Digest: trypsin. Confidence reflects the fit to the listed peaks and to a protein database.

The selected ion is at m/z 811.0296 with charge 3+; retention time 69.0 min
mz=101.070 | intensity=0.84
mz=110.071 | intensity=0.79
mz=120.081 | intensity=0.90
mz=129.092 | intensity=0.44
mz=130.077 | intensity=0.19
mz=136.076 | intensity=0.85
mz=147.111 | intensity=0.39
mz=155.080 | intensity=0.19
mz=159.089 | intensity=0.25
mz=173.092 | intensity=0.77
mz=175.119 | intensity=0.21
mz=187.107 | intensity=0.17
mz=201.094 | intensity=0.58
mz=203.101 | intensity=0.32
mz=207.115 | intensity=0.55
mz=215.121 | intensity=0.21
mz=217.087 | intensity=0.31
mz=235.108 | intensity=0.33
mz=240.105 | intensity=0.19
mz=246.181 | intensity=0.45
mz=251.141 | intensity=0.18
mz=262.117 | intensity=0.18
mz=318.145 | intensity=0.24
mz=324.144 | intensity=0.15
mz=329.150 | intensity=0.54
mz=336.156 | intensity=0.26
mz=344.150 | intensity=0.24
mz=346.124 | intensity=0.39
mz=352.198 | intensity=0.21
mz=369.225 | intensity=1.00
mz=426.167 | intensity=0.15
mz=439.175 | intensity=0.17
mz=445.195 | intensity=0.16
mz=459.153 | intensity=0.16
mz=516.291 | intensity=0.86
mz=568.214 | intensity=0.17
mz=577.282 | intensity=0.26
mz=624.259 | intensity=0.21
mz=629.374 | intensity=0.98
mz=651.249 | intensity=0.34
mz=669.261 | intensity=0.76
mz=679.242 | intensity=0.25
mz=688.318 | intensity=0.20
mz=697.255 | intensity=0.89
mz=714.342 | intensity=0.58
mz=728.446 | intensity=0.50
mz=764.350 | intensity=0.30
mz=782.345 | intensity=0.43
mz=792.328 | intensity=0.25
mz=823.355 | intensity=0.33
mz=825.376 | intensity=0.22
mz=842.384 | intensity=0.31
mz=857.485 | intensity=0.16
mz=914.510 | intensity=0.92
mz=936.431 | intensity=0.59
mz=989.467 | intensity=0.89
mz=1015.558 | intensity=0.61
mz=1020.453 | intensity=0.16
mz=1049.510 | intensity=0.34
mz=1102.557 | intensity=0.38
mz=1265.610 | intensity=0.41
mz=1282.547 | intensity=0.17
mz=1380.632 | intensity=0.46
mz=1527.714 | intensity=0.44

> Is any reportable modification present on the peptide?
No reportable modification.

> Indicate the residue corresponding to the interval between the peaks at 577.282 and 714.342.
Delta = 137.060; match: histidine (H) (residue mass 137.059).

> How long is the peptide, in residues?
Peptide length = 20 residues.

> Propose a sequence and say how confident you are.
AEQMTDEVFDYIFQHTDDVK - 99%

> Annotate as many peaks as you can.
y1+ +K: 147.111
y2+ +V: 246.181
y5+ +TDD: 577.282
y6+ +H: 714.342
y7+ +Q: 842.384
y8+ +F: 989.467
y9+ +I: 1102.557
y10+ +Y: 1265.610
y11+ +D: 1380.632
y12+ +F: 1527.714
y12++: 764.350
b3+ +AEQ: 329.150
y7-NH3+: 825.376
a2+: 173.092
internal TDE: 346.124
internal FDY: 426.167
internal TDEV: 445.195
immonium Q: 101.070
immonium H: 110.071
immonium F: 120.081
immonium Y: 136.076

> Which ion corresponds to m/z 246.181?
m/z 246.181 represents y2+, namely the last 2 residues (VK), charge 1+.

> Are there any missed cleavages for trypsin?
Missed cleavages: none.

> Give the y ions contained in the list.
y1, y2, y5, y6, y7, y8, y9, y10, y11 and y12.